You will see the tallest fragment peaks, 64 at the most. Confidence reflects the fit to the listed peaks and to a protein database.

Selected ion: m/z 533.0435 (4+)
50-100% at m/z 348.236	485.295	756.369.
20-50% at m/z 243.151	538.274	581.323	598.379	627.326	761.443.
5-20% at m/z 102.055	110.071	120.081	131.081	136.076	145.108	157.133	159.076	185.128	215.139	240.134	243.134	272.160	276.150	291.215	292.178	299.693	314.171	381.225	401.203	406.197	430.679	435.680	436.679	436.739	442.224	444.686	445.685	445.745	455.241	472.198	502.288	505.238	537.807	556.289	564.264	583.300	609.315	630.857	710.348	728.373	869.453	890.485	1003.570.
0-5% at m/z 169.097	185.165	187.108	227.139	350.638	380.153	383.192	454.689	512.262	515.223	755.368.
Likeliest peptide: (itraq4)-FYTAEIVSALEYLHGK(itraq4) (prob. 99%)
Modifications: an iTRAQ 4-plex tag on the N-terminus and an iTRAQ 4-plex tag on K16; Formula: C95[13C]6H153N21[15N]2O27; Theoretical neutral mass: 2128.1448 Da; Precursor mass error: +0.0 ppm; Intensity explained: 82%; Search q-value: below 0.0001
Ion assignments: b5 at 756.369 | y2 at 348.236 | y3 at 485.295 | b4 at 627.326 | y9^2 at 581.323 | y4 at 598.379 | y3^2 at 243.151 | y5 at 761.443 | b3-18 at 538.274 | y1 at 291.215 | b4-18 at 609.315 | b6 at 869.453 | b3 at 556.289 | y6 at 890.485 | y6^2 at 445.745 | y7^2 at 502.288 | int. SALE at 401.203 | int. EI at 243.134 | b1 at 292.178 | b2 at 455.241 | y8^2 at 537.807 | int. SAL at 272.160 | a5 at 728.373 | y5^2 at 381.225 | cleaved tag at 145.108 | Imm-H at 110.071 | y4^2 at 299.693 | int. SA at 159.076 | Imm-Y at 136.076 | Imm-E at 102.055 | y6-18^2 at 436.739 | int. LEY at 406.197 | int. SA-28 at 131.081 | int. AL-28 at 157.133 | y10^2 at 630.857 | y7 at 1003.570 | int. AL at 185.128 | int. EI-28 at 215.139 | Imm-F at 120.081 | int. AEI at 314.171 | int. VS-18 at 169.097 | int. VS at 187.108

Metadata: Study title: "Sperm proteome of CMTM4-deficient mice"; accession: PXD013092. Species sampled: Mus musculus. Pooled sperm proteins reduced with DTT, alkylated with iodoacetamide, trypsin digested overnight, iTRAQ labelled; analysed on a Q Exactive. The sample: material: sperm; itraq mix: Cmtm4 knockout and wild type. Digestion was done with trypsin. The experiment used Q Exactive as its mass spectrometer.